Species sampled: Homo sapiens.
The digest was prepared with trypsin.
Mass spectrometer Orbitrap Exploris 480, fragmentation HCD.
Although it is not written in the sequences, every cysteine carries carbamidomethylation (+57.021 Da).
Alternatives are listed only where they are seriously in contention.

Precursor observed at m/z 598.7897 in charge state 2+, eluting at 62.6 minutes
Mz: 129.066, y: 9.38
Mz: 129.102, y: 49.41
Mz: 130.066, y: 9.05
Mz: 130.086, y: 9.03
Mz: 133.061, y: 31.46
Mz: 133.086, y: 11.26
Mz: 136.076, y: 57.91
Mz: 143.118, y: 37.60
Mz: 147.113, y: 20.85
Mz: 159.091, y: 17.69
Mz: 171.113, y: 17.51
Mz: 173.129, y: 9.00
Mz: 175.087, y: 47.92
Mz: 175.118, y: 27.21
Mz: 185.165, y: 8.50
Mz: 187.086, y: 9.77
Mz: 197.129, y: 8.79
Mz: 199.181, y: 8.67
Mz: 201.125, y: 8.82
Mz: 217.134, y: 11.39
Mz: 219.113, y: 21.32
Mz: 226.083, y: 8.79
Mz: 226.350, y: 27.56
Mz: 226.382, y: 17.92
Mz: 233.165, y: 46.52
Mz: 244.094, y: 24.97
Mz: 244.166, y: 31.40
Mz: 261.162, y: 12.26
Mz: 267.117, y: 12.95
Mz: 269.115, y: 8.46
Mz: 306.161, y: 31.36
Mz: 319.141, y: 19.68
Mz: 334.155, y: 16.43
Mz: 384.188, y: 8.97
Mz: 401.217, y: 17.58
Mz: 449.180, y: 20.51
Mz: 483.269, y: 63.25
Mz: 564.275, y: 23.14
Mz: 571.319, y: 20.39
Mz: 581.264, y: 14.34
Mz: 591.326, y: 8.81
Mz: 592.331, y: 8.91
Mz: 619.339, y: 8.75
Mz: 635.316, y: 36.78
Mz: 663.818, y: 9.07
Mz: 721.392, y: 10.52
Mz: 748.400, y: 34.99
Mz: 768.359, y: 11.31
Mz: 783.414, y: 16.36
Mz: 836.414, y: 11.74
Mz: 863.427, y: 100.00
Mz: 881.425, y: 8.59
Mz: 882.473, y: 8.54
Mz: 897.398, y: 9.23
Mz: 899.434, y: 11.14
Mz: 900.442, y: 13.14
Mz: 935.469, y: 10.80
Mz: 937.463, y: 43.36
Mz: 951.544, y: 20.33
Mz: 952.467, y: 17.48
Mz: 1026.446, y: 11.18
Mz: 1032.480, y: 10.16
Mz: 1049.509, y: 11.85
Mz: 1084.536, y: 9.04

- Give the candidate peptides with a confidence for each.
  FWDLAYPER, probability 99%

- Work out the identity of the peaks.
  y1 (175.118), y3 (401.217), y4 (564.275), y5 (635.316), y6 (748.400), y7 (863.427), y8 (1049.509), b2 (334.155), b3 (449.180), y3-NH3 (384.188), y8-NH3 (1032.480), a2 (306.161), Y immonium (136.076), W immonium (159.091)